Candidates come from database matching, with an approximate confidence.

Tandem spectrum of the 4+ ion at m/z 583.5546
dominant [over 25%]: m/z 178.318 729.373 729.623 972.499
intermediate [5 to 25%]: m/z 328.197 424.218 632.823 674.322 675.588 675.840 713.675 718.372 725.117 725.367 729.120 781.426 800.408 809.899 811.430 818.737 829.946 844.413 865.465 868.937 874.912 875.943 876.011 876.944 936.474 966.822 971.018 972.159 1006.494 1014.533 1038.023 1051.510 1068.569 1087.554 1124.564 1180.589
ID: TADSEIHALLKPLDHADTEVR
P(correct): 0.90
Other contenders: none found
Precursor mass error: +1.1 ppm
Matched intensity: 25%
Bond coverage: 8 of 20
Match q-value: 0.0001
Order not fixed by the main ion series: T1-D3, E5-H7, A8-L10, K11-H15, D17-E19
Peak labels:
674.322 → z6
632.823 → z11²⁺
781.426 → z14²⁺
971.018 → z17²⁺
1014.533 → z18²⁺
1068.569 → c10
829.946 → c15²⁺
865.465 → c16²⁺
1038.023 → c19²⁺
1087.554 → c20²⁺
725.367 → c20³⁺

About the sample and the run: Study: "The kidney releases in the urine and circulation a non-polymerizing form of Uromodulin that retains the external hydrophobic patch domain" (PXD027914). Experimental condition: organism: Homo sapiens; method: Orbitrap Fusion Lumos, trypsin digest, EThcD. Digest: trypsin. Fragmentation = EThcD.